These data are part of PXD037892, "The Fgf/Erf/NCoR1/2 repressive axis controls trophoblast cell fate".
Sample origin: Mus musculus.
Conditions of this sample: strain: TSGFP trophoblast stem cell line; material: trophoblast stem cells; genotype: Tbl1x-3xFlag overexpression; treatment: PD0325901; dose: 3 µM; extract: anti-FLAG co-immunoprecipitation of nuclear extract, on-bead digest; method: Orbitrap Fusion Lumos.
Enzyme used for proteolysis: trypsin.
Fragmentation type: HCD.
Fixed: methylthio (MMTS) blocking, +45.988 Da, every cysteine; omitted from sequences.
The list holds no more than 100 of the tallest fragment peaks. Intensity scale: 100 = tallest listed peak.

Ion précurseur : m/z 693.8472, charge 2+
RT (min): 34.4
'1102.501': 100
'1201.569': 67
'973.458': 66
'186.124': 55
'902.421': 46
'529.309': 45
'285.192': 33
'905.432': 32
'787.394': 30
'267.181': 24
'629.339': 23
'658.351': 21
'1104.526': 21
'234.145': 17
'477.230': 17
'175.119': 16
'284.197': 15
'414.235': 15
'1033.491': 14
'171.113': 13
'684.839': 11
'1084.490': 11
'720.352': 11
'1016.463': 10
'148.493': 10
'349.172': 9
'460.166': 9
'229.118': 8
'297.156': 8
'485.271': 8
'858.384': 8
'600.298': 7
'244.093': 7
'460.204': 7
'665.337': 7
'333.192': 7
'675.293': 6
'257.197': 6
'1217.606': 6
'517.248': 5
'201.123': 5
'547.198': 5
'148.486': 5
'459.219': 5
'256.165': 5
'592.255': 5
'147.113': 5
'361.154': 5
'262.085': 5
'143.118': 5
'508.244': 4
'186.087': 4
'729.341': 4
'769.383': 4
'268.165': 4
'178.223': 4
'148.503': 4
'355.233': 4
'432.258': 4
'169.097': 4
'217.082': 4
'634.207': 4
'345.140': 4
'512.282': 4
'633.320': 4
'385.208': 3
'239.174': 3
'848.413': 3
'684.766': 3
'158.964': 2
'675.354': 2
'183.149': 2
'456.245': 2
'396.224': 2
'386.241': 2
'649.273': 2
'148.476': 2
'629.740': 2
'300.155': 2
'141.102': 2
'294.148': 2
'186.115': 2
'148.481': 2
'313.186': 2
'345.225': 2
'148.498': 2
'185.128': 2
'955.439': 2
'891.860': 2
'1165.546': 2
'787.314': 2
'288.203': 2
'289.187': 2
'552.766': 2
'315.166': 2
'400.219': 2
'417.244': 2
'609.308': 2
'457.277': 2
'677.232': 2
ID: GKVEADEEPSAVR
Match confidence: 0.99
Other possibilities: nothing close
Modified residues: none | Calculated monoisotopic mass: 1385.6787 Da | Explained intensity: 62% | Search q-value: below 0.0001 | Protein match: Proliferation marker protein Ki-67 (Mki67, E9PVX6) | Residues: 2789-2801 | Measured neutral mass: 1385.680 Da | Order not shown by the fragments: A11-V12
Ions assigned: 175.119 is y1, 345.225 is y3, 432.258 is y4, 529.309 is y5, 658.351 is y6, 787.394 is y7, 902.421 is y8, 973.458 is y9, 1102.501 is y10, 1201.569 is y11, 665.337 is y12++, 186.124 is b2, 285.192 is b3, 414.235 is b4, 485.271 is b5, 600.298 is b6, 729.341 is b7, 858.384 is b8, 955.439 is b9, 512.282 is y5-NH3, 769.383 is y7-H2O, 1084.490 is y10-H2O, 169.097 is b2-NH3, 267.181 is b3-H2O, 268.165 is b3-NH3, 396.224 is b4-H2O, 257.197 is a3, 386.241 is a4, 457.277 is a5, 684.839 is prec-H2O++, 201.123 is internal VE-CO, 229.118 is internal VE, 300.155 is internal VEA
Probable co-eluting peptide: AVLAQGQSSEQAAK (2+, m/z 694.36): 147.113 is y1, 171.113 is b2, 284.197 is b3, 289.187 is y3, 355.233 is b4, 417.244 is y4, 633.320 is y6, 720.352 is y7, 848.413 is y8, 905.432 is y9, 1033.491 is y10, 1104.526 is y11, 1217.606 is y12